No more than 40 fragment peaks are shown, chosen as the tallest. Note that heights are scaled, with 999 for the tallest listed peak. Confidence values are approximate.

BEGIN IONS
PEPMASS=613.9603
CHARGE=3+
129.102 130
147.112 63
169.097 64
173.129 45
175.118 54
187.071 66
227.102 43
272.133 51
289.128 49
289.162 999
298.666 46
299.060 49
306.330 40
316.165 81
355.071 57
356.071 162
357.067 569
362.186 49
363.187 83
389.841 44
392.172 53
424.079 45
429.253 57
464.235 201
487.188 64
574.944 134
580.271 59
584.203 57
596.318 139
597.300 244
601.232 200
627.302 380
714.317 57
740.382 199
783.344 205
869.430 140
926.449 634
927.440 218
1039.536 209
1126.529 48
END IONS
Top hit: PEMENLSIGEIYTSEK
Conf.: 0.99
Lower-ranked matches: n/a
Modified residues: none | Elemental formula: C79H126N18O30S | Calculated mass: 1838.8608 Da | Precursor error: -0.9 ppm | Share of listed intensity explained: 46% | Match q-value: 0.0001 | Species: Trichoplusia ni | Measured neutral mass: 1838.859 Da
Fragment annotation:
129.102  y1-18
147.112  y1
187.071  internal-GE
227.102  b2
362.186  y6-17(2+)
363.187  y3
464.235  y4
487.188  b4
584.203  b5-17
601.232  b5
627.302  y5
714.317  b6
740.382  y6
783.344  b7-18
869.430  y7
926.449  y8
1039.536  y9

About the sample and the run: Species in the dataset: Spodoptera frugiperda and Trichoplusia ni. Conditions of this sample: strain: High Five; material: cells; extract: tryptic peptides, high pH reversed-phase prefractionated; method: MaxQuant Andromeda peak list, HCD FTMS. Digestion protease: trypsin. Where isotope peaks gave a fragment's charge, it was converted to its singly charged m/z.